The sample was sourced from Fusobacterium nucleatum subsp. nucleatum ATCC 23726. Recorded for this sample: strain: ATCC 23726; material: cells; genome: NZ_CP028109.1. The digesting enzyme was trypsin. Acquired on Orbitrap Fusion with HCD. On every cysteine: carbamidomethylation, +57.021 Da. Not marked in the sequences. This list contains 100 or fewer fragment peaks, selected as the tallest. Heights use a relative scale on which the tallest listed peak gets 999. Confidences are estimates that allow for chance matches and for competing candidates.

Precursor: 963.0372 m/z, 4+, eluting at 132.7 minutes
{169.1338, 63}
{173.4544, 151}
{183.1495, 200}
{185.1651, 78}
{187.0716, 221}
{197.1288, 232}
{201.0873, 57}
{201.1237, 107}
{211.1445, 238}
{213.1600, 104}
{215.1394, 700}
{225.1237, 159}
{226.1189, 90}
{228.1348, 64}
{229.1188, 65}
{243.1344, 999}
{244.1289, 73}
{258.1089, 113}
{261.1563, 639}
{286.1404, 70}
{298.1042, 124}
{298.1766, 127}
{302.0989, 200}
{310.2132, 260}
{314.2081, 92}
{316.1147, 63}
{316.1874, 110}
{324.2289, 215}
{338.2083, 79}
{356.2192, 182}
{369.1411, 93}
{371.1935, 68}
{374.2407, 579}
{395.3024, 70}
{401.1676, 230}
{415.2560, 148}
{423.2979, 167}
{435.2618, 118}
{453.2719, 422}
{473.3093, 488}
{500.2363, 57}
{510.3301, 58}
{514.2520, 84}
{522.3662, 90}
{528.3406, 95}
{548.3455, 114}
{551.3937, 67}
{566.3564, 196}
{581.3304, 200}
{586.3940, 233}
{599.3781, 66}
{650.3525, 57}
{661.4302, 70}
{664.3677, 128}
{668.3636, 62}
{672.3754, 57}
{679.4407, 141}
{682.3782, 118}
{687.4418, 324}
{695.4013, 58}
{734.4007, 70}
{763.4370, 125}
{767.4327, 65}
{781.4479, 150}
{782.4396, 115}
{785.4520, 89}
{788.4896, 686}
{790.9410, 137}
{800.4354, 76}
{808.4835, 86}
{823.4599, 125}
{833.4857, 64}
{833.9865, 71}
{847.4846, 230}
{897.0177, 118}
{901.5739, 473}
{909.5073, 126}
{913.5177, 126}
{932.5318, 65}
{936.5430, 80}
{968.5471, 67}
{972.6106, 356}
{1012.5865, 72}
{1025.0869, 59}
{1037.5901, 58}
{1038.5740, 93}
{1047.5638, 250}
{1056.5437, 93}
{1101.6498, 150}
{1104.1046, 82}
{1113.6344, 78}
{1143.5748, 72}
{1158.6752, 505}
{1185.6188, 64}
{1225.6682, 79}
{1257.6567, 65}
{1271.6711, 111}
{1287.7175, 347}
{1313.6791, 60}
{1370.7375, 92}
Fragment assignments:
261.1563	y(2) +NK
374.2407	y(3) +I
473.3093	y(4) +V
586.3940	y(5) +L
687.4418	y(6) +T
788.4896	y(7) +T
901.5739	y(8) +L
972.6106	y(9) +A
1101.6498	y(10) +E
1158.6752	y(11) +G
1287.7175	y(12) +E
243.1344	b(2) +EL
356.2192	b(3) +L
453.2719	b(4) +P
566.3564	b(5) +L
679.4407	b(6) +L
808.4835	b(7) +E
936.5430	b(8) +Q
1037.5901	b(9) +T
968.5471	b(17)(2+)
1025.0869	b(18)(2+) +I
244.1289	y(2)-NH3
225.1237	b(2)-H2O
338.2083	b(3)-H2O
435.2618	b(4)-H2O
548.3455	b(5)-H2O
661.4302	b(6)-H2O
215.1394	a(2)
169.1338	PV-CO internal
183.1495	LP-CO internal
185.1651	VL-CO internal
187.0716	AD internal
197.1288	PV internal
201.0873	EA internal
201.1237	TV internal
211.1445	LP internal
213.1600	VL internal
228.1348	VQ internal
229.1188	DI internal
258.1089	EQ internal
286.1404	VAD internal
298.1042	EGE-H2O internal
298.1766	LTT-H2O internal
302.0989	ADD internal
310.2132	PVL internal
314.2081	TLV internal
316.1147	EGE internal
316.1874	LTT internal
324.2289	LLP internal
371.1935	LEQ internal
401.1676	VADD internal
415.2560	TTLV internal
423.2979	PVLI internal
522.3662	PVLIV internal
581.3304	PLLEQ internal
682.3782	PLLEQT internal
Peptide candidates:
- ELLPLLEQTVQM[+15.9949]SKPVLIVADDIEGEALTTLVINK [high]
PTMs: oxidation on M12
Mass error: +2.3 ppm
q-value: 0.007